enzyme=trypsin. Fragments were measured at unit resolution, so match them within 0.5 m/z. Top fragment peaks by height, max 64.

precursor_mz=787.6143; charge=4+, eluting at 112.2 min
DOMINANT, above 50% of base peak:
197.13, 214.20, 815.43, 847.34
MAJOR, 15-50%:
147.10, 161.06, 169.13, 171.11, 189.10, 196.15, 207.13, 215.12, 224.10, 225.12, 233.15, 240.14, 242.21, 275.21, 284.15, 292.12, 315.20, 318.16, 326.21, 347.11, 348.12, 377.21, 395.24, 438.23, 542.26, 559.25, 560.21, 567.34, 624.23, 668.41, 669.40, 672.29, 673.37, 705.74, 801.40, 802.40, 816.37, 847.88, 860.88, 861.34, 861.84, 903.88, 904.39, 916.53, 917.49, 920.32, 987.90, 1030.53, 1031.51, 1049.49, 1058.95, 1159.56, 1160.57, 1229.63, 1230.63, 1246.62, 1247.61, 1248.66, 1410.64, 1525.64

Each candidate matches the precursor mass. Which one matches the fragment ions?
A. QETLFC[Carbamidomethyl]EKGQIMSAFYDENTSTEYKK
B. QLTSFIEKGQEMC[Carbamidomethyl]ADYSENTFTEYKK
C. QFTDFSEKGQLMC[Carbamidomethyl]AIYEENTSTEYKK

(B)
Tally of matched b and y ions: 6 for A, 16 for B and 7 for C.

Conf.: very high
Annotated peaks:
147.10: y1+
214.20: a2+
224.10: b2-H2O+
242.21: b2+
275.21: y2+
284.15: y4++
315.20: a3+
326.21: b3-NH3+
438.23: y3+
559.25: b5-H2O+
567.34: y4+
668.41: y5+
669.40: y5+ isotope
673.37: b6-NH3+
801.40: b7-H2O+
815.43: y6+
860.88: b15-H2O++
916.53: y7+
1030.53: y8+
1159.56: y9+
1160.57: y9+ isotope
1229.63: y20++ or y10-NH3+
1246.62: y10+
1247.61: y10+ isotope